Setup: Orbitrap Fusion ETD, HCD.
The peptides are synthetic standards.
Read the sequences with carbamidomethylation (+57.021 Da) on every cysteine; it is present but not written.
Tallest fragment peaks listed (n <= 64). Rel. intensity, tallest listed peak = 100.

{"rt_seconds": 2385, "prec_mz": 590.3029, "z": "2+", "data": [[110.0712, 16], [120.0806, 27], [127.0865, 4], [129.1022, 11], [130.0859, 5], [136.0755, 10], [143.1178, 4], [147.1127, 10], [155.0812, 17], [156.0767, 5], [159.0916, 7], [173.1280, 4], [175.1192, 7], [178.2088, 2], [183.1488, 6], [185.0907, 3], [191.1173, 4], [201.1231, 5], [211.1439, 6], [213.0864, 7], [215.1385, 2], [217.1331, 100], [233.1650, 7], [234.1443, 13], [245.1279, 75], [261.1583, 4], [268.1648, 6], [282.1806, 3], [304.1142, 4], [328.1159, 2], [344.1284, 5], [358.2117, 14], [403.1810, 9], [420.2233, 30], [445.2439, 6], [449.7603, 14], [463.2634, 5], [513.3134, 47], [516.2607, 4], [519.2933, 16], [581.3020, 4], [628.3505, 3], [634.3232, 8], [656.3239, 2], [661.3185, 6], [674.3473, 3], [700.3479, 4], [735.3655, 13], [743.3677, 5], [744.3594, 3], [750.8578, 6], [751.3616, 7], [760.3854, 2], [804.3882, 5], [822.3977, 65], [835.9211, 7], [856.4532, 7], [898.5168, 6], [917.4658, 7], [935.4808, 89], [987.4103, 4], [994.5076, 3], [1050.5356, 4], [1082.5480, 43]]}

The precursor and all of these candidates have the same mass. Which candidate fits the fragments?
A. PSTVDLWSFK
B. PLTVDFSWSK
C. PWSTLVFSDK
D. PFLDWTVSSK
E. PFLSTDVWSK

Candidate E: PFLSTDVWSK. Counting the matched b and y ions gives 3 for A, 6 for B, 2 for C, 9 for D and 14 for E.

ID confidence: very likely, 90%
Ion assignments:
120.0806	immonium F
129.1022	y1-H2O
130.0859	y1-NH3
147.1127	y1
159.0916	immonium W
173.1280	LS-CO internal
201.1231	LS internal
217.1331	a2
233.1650	FL-CO internal
234.1443	y2
245.1279	b2
261.1583	FL internal
304.1142	STD internal
358.2117	b3
403.1810	STDV internal
420.2233	y3
445.2439	b4
519.2933	y4
581.3020	precursor-H2O++
634.3232	y5
661.3185	b6
735.3655	y6
760.3854	b7
804.3882	y7-H2O
822.3977	y7
917.4658	y8-H2O
935.4808	y8
1082.5480	y9